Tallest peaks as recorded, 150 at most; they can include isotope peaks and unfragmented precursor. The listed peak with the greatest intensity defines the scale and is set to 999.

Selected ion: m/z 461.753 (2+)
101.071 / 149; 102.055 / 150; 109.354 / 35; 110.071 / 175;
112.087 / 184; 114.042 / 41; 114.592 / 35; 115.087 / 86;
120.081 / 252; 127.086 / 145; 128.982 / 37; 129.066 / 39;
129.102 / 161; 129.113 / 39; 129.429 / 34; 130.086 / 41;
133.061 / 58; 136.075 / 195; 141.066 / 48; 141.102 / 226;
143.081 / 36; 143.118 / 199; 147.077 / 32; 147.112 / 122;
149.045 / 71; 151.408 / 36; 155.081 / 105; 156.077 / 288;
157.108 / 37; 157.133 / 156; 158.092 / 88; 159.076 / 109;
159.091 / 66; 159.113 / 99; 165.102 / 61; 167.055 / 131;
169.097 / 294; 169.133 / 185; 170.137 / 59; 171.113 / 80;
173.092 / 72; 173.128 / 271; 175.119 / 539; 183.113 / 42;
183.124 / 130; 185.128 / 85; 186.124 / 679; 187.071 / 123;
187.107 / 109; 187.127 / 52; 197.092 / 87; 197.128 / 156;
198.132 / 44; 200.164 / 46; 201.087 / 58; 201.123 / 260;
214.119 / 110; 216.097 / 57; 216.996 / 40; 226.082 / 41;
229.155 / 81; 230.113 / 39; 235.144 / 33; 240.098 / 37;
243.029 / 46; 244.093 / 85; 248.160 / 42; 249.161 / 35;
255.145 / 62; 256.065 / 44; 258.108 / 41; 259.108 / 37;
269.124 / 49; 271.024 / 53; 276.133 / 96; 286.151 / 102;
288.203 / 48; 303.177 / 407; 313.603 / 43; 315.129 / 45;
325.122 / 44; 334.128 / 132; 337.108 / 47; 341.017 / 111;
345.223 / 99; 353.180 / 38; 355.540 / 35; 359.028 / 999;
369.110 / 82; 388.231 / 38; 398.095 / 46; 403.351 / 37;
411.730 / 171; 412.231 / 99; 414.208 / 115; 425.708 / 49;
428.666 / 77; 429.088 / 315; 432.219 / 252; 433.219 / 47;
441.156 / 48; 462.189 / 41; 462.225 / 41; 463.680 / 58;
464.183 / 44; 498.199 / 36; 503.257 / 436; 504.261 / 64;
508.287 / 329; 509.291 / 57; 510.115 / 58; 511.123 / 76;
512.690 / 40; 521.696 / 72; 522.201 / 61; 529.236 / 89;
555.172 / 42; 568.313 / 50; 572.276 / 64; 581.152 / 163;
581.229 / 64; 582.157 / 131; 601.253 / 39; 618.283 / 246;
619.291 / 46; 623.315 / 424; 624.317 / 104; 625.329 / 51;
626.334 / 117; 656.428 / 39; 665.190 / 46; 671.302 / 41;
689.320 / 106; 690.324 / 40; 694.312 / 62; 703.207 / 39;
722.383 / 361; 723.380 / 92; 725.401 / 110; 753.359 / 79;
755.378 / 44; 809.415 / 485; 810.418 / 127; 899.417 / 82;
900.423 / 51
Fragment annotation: y1 (175.119); y3 (345.223); y4 (508.287); y5 (623.315); y6 (722.383); y7 (809.415); b2 (201.123); y1-H2O (157.108); y1-NH3 (158.092); y6-NH3++ (353.180); b2-H2O (183.113); a2 (173.128); immonium R-NH3 (112.087); immonium R (129.113); immonium Y (136.075); y4 iso1 (509.291); y5 iso1 (624.317); y6 iso1 (723.380); y7 iso1 (810.418)
Candidates, best first:
- LSVDYAVR (0.99)
Molecular formula: C41H67N11O13
Matched intensity: 23%
Protein match: Probable L,D-transpeptidase 3 (Rv1433, O06825)
Location: 212-219
Organism: Mycobacterium tuberculosis

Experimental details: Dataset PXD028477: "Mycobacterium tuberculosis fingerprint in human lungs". The study covers Homo sapiens and Mycobacterium tuberculosis H37Rv. The sample: material: exhaled breath condensate; extract: total protein, trypsin digest. Protease used: trypsin. Note that the instrument was Q Exactive HF-X.